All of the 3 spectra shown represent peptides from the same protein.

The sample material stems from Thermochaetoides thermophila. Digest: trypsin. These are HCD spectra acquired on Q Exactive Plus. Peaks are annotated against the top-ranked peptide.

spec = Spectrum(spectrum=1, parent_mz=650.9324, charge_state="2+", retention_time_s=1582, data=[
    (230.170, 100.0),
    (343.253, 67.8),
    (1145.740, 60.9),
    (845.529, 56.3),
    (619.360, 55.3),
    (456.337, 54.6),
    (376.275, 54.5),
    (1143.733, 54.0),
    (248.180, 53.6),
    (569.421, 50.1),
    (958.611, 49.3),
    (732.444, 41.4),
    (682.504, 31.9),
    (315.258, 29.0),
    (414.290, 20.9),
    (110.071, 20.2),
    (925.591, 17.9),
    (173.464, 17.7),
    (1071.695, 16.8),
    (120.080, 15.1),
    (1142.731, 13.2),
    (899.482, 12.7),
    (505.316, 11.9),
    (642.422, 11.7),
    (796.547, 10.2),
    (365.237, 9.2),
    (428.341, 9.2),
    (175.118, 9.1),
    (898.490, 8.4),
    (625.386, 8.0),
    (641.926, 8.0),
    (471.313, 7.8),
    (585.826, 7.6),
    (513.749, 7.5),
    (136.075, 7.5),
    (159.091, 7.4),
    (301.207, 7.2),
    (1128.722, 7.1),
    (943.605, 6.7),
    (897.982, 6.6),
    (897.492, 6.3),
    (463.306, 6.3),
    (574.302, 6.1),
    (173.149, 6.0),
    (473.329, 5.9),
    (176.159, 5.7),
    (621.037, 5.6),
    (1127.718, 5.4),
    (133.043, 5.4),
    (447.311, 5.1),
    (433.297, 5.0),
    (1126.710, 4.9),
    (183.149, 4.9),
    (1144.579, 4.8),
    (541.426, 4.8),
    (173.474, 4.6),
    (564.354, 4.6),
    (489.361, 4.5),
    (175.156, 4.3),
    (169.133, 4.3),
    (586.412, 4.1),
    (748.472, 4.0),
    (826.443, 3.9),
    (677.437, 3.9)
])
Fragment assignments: 376.275 = y(1), 505.316 = y(2), 619.360 = y(3), 732.444 = y(4), 845.529 = y(5), 958.611 = y(6), 343.253 = b(1), 456.337 = b(2), 569.421 = b(3), 682.504 = b(4), 796.547 = b(5), 925.591 = b(6), 315.258 = a(1), 428.341 = a(2), 541.426 = a(3), 641.926 = parent-H2O++, 642.422 = parent-NH3++, 230.170 = intact tag
Putative IDs:
1. [TMT6plex]-LILINEK[TMT6plex] [confident]

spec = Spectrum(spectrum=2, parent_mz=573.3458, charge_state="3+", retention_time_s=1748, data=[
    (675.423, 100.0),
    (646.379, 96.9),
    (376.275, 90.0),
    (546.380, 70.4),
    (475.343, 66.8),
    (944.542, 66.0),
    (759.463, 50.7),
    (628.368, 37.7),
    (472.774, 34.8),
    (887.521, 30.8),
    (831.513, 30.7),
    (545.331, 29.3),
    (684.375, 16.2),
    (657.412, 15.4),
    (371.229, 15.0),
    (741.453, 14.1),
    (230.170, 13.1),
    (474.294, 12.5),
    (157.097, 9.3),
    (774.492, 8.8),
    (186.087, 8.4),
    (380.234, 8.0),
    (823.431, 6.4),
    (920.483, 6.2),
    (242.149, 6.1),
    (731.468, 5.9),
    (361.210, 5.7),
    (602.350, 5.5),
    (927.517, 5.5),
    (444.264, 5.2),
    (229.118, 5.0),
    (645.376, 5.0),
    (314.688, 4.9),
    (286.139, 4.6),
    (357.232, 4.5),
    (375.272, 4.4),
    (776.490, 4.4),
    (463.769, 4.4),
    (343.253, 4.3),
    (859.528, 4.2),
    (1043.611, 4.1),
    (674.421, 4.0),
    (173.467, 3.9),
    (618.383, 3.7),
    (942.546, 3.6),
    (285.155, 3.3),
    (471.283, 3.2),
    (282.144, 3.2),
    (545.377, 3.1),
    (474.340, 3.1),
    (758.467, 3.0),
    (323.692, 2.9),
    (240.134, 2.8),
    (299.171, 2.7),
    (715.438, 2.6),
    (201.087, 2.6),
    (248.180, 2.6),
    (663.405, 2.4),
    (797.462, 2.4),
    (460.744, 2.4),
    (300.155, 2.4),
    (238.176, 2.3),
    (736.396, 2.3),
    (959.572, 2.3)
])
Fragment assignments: 376.275 = y(1), 475.343 = y(2), 238.176 = y(2)++, 546.380 = y(3), 675.423 = y(4), 774.492 = y(5), 831.513 = y(6), 959.572 = y(7), 361.210 = b(1), 474.294 = b(2), 545.331 = b(3), 646.379 = b(4), 759.463 = b(5), 887.521 = b(6), 944.542 = b(7), 1043.611 = b(8), 657.412 = y(4)-H2O, 942.546 = y(7)-NH3, 471.283 = y(7)-H2O++, 628.368 = b(4)-H2O, 741.453 = b(5)-H2O, 927.517 = b(7)-NH3, 618.383 = a(4), 731.468 = a(5), 859.528 = a(6), 157.097 = internal GV, 186.087 = internal QG, 201.087 = internal EA, 229.118 = internal VE, 242.149 = internal LQ, 282.144 = internal VEA-H2O, 285.155 = internal QGV, 286.139 = internal GVE, 299.171 = internal LQG, 300.155 = internal VEA, 230.170 = intact tag
Putative IDs:
1. [TMT6plex]-MLATLQGVEAVK[TMT6plex] [confident]
Probably mixed in: [TMT6plex]-IPEDIPSGDYLLR (3+), giving 684.375 = b(4), 736.396 = y(6), 797.462 = b(5), 823.431 = y(7), 920.483 = y(8)

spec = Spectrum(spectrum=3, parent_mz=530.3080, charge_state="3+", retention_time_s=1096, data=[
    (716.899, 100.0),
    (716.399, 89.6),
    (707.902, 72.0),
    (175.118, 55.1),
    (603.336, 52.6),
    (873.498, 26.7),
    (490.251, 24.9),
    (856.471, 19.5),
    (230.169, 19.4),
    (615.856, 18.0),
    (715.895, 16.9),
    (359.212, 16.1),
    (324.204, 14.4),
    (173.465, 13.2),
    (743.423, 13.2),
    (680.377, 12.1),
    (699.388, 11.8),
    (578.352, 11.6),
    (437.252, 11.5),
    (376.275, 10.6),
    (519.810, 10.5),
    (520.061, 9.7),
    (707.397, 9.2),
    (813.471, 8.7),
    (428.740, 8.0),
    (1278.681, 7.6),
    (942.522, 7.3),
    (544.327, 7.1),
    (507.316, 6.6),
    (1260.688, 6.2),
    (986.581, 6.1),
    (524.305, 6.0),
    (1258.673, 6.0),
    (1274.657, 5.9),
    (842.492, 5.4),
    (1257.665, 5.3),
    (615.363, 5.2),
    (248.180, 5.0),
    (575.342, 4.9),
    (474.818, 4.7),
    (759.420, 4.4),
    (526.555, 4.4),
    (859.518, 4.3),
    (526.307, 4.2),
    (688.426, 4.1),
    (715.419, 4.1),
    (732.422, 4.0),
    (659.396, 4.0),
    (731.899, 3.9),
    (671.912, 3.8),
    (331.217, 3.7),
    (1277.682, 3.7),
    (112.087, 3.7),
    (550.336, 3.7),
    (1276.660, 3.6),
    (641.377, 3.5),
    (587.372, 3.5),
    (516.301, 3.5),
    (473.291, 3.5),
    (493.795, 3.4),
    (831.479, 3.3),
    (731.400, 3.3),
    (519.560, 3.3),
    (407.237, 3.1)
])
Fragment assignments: 175.118 = y(1), 324.204 = y(3)++, 873.498 = y(5), 437.252 = y(5)++, 986.581 = y(6), 493.795 = y(6)++, 550.336 = y(7)++, 615.856 = y(8)++, 359.212 = b(1), 490.251 = b(2), 603.336 = b(3), 813.471 = b(5), 942.522 = b(6), 707.902 = b(8)++, 759.420 = y(4)-NH3, 856.471 = y(5)-NH3, 428.740 = y(5)-NH3++, 699.388 = b(8)-NH3++, 331.217 = a(1), 575.342 = a(3), 524.305 = parent-H2O+++, 473.291 = internal K[TMT6plex]D, 112.087 = imm. R-NH3, 230.169 = intact tag
Putative IDs:
1. [TMT6plex]-EMLLPEK[TMT6plex]DR [confident]

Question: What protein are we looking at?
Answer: ATP-dependent 6-phosphofructokinase (CTHT_0014530, G0S1R4, Chaetomium thermophilum).

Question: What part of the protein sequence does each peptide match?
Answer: MLATLQGVEAVK (453-464), EMLLPEKDR (538-546), LILINEK (782-788).

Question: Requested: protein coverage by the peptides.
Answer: They cover 28 of 936 residues (3%).